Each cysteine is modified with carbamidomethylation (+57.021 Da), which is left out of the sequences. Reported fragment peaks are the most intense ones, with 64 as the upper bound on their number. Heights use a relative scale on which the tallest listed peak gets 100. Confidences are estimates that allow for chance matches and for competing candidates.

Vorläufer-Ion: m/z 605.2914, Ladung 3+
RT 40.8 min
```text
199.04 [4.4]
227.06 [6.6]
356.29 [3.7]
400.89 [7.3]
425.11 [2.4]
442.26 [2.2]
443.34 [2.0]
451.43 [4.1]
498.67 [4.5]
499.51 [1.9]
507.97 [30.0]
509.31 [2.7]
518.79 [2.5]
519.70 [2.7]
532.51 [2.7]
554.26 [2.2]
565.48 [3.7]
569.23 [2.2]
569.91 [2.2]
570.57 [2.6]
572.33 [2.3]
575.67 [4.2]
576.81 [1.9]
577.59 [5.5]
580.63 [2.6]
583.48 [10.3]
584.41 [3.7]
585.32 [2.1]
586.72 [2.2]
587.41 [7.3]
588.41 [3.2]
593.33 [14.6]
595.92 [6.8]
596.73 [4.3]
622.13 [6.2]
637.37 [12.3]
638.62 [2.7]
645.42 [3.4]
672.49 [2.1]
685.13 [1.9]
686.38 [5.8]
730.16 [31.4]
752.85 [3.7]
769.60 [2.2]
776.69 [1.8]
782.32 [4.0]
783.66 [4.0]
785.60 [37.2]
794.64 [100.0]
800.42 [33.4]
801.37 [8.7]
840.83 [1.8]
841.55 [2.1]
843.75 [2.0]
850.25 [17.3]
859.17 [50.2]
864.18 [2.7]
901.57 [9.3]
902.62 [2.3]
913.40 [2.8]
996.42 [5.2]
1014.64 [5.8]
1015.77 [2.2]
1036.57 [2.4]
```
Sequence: PEESELDLTYGNRYK
Assignment confidence: 0.99
Not ruled out: -
Monoisotopic mass: 1812.8530 Da
Precursor mass error: -0.4 ppm
Matched intensity: 68%
Bond coverage: 8 of 14
Source protein: Glucose-6-phosphate 1-dehydrogenase (G6PD, P11413)
Location: 415-429
Cleavage: one end was not made by the enzyme
Stretches of unproven order: D7-L8, T9-Y10, G11-K15
Annotated peaks:
```text
199.04 [4.4] [none]
227.06 [6.6] [b2]
356.29 [3.7] [b3]
400.89 [7.3] [none]
425.11 [2.4] [none]
442.26 [2.2] [none]
443.34 [2.0] [none]
451.43 [4.1] [y7++]
498.67 [4.5] [none]
499.51 [1.9] [none]
507.97 [30.0] [y8++ or b9++]
509.31 [2.7] [none]
518.79 [2.5] [none]
519.70 [2.7] [none]
532.51 [2.7] [none]
554.26 [2.2] [b5-H2O]
565.48 [3.7] [y9++]
569.23 [2.2] [none]
569.91 [2.2] [none]
570.57 [2.6] [none]
572.33 [2.3] [b5]
575.67 [4.2] [none]
576.81 [1.9] [none]
577.59 [5.5] [none]
580.63 [2.6] [none]
583.48 [10.3] [none]
584.41 [3.7] [none]
585.32 [2.1] [none]
586.72 [2.2] [none]
587.41 [7.3] [none]
588.41 [3.2] [none]
593.33 [14.6] [none]
595.92 [6.8] [none]
596.73 [4.3] [none]
622.13 [6.2] [y10++]
637.37 [12.3] [y5]
638.62 [2.7] [none]
645.42 [3.4] [none]
672.49 [2.1] [none]
685.13 [1.9] [none]
686.38 [5.8] [y11++]
730.16 [31.4] [y12++]
752.85 [3.7] [none]
769.60 [2.2] [none]
776.69 [1.8] [none]
782.32 [4.0] [none]
783.66 [4.0] [none]
785.60 [37.2] [y13-H2O++]
794.64 [100.0] [y13++]
800.42 [33.4] [y6 or b7]
801.37 [8.7] [none]
840.83 [1.8] [none]
841.55 [2.1] [none]
843.75 [2.0] [none]
850.25 [17.3] [y14-H2O++]
859.17 [50.2] [y14++]
864.18 [2.7] [none]
901.57 [9.3] [y7]
902.62 [2.3] [y7 iso1]
913.40 [2.8] [b8]
996.42 [5.2] [none]
1014.64 [5.8] [none]
1015.77 [2.2] [none]
1036.57 [2.4] [none]
```

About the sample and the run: Taxonomy: Homo sapiens. Recorded for this sample: genotype: G6PD site-specific acetyl-lysine K408; extract: in-gel trypsin digest of G6PD band. The protease used was trypsin. Recorded with CID fragmentation (instrument: LTQ Orbitrap). Low-resolution MS/MS; allow 0.5 m/z on fragment masses.